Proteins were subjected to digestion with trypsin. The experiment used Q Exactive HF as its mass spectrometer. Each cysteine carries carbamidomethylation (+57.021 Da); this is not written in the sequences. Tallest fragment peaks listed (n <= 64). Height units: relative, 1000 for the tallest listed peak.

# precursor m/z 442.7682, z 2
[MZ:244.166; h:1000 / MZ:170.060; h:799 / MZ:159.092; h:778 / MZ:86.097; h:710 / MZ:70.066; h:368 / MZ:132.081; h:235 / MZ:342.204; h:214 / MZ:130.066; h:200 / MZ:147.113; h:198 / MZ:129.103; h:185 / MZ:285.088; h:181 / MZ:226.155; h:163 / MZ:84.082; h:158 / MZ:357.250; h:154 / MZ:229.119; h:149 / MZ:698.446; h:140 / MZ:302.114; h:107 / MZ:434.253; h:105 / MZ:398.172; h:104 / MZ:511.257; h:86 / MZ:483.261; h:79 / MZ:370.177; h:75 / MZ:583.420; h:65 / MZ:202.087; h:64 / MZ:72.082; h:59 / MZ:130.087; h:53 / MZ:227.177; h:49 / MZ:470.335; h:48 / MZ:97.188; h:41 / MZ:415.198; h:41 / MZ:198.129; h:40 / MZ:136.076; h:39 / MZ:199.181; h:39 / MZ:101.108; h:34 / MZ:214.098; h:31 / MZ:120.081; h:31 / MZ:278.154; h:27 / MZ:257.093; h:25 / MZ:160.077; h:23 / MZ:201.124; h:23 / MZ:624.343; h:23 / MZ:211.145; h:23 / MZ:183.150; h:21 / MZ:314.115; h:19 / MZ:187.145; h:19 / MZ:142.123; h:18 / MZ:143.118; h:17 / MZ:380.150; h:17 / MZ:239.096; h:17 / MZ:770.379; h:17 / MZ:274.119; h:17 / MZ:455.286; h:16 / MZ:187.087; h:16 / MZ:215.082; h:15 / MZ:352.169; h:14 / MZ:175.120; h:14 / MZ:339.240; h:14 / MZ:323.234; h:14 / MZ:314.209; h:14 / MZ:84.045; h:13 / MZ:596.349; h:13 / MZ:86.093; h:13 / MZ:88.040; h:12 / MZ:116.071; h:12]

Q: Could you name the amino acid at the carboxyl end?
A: K (lysine).

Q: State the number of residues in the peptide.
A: 7 residues in total.

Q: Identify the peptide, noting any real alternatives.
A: WDLILPK, probability 0.99

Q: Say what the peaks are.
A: 70.066 Imm-P, 84.082 Imm-K-NH3, 86.097 Imm-L/I, 88.040 Imm-D, 101.108 Imm-K, 129.103 y1-H2O, 130.087 y1-NH3, 147.113 y1, 159.092 Imm-W, 183.150 internal-LP-CO, 199.181 internal-LI-CO, 201.124 internal-DL-CO, 211.145 internal-LP, 226.155 y2-H2O, 227.177 internal-LI, 229.119 internal-DL, 244.166 y2, 274.119 a2, 302.114 b2, 339.240 y3-H2O, 342.204 internal-DLI, 357.250 y3, 415.198 b3, 434.253 precursor-NH3²⁺, 455.286 internal-DLIL, 470.335 y4, 583.420 y5, 698.446 y6